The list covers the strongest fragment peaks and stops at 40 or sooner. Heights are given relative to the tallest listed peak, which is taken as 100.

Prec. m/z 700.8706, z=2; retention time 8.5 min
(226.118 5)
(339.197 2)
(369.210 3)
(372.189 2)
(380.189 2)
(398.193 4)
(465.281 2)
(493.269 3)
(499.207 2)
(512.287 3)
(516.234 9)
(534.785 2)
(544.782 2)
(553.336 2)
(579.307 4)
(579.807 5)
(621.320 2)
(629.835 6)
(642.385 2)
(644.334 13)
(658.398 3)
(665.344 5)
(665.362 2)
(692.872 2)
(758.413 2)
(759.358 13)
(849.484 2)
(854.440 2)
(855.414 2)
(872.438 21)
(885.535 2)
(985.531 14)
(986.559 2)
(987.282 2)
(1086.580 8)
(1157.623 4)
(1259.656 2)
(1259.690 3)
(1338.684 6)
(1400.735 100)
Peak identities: 516.234 [y4]; 644.334 [y5 +K]; 759.358 [y6 +D]; 380.189 [y6++]; 872.438 [y7 +L]; 985.531 [y8 +I]; 493.269 [y8++]; 1086.580 [y9 +T]; 1157.623 [y10 +A]; 579.307 [y10++]; 629.835 [y11++ +T]; 665.362 [y12++ +A]; 642.385 [b7]; 499.207 [y4-NH3]; 854.440 [y7-H2O]; 855.414 [y7-NH3]; 534.785 [y9-H2O++]; 621.320 [y11-NH3++]; 226.118 [b3-H2O]; 1400.735 [parent]; 579.807 [y10++ iso1]
ID: AATATILDKPEDR (99%)
Share of listed intensity explained: 82%; Protein: D-dopachrome decarboxylase (Ddt, O35215); Species: Mus musculus; Neutral mass: 1399.727 Da; Termini: one end was not made by the enzyme

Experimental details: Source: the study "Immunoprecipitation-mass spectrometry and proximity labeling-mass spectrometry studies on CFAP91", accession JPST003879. The sample comes from Mus musculus. Sample conditions: method: nanoLC-MS/MS, timsTOF Pro. For digestion, trypsin was used.